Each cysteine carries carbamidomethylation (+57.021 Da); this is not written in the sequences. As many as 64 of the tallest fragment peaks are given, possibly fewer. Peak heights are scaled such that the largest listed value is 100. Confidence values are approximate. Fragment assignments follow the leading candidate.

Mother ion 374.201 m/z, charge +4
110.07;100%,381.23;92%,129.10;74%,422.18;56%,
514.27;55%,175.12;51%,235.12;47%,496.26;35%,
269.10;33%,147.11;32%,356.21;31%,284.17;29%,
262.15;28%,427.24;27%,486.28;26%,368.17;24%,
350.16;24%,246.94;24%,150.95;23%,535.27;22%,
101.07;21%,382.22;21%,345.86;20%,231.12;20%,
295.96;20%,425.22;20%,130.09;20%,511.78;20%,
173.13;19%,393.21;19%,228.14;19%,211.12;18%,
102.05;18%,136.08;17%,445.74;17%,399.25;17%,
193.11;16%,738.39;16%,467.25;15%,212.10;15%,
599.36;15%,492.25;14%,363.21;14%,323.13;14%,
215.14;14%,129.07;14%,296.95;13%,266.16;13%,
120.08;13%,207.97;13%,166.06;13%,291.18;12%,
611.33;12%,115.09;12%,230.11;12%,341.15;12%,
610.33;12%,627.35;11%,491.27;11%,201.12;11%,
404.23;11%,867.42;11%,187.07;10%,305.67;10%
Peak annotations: 147.11 y1 | 284.17 y2 | 381.23 y3 | 610.33 y5 | 305.67 y5++ | 738.39 y7 | 867.42 y8 | 228.14 b2 | 356.21 b3 | 427.24 b4 | 514.27 b5 | 627.35 b6 | 129.10 y1-H2O | 130.09 y1-NH3 | 266.16 y2-H2O | 363.21 y3-H2O | 492.25 y4-NH3 | 425.22 y8-H2O++ | 211.12 b2-NH3 | 496.26 b5-H2O | 399.25 a4 | 486.28 a5 | 599.36 a6 | 212.10 GAT-H2O internal | 230.11 GAT internal | 101.07 imm Q | 102.05 imm E | 110.07 imm H
Candidates:
1. ARQASLEGATQPHK (99%)
Modifications: none; Formula: C62H104N22O21; Backbone bonds with an ion: 10 of 13; Neutral mass: 1492.775 Da; Order not fixed by the main ion series: A1-R2, G8-A9, T10-Q11

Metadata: Conditions of this sample: run type: standard. The technique used to fragment the peptides was HCD. These are synthetic peptides, not a digest.